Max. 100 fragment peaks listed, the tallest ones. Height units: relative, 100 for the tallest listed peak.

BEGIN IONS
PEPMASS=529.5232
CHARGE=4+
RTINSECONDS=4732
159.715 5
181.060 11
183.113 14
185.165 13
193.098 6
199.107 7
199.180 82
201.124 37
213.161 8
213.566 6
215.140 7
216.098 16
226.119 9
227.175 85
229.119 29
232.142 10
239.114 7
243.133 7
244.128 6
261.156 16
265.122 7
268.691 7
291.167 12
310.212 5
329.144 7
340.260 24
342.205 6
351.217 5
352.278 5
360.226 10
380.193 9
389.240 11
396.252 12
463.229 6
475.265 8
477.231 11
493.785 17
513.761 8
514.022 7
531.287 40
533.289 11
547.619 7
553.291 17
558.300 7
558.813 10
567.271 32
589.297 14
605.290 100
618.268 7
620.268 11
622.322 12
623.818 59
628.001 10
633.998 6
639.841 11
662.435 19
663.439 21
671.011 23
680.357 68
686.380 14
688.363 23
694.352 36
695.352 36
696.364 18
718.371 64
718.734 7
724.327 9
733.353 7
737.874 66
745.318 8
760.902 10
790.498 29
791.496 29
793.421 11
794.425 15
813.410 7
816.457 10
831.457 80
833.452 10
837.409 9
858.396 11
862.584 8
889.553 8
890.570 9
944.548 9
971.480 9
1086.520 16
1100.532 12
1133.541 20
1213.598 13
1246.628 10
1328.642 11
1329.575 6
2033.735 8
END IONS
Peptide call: SQELHELYEGLKVNDVNK
Estimated confidence: fairly confident, 90%
Modifications: none; Chemical formula: C92H147N25O32; Theoretical neutral mass: 2114.0644 Da; Precursor error: -0.3 ppm; Backbone bonds with an ion: 13 of 17; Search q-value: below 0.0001; Source protein: Pyridoxal kinase (Pdxk, Q8K183); Organism: Mus musculus
Ions assigned:
b2 216.098
y2-NH3 244.128
y2 261.156
y3 360.226
y9²⁺ 493.785
b14³⁺ 547.619
y14³⁺ 553.291
y10²⁺ 558.300
y5 589.297
y16³⁺ 633.998
y11²⁺ 639.841
y6 688.363
b6 724.327
y13²⁺ 760.902
y7 816.457
b7 837.409

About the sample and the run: Species sampled: Mus musculus. The protease here was trypsin. Tandem mass spectra were obtained on Orbitrap Exploris 480 by means of HCD fragmentation.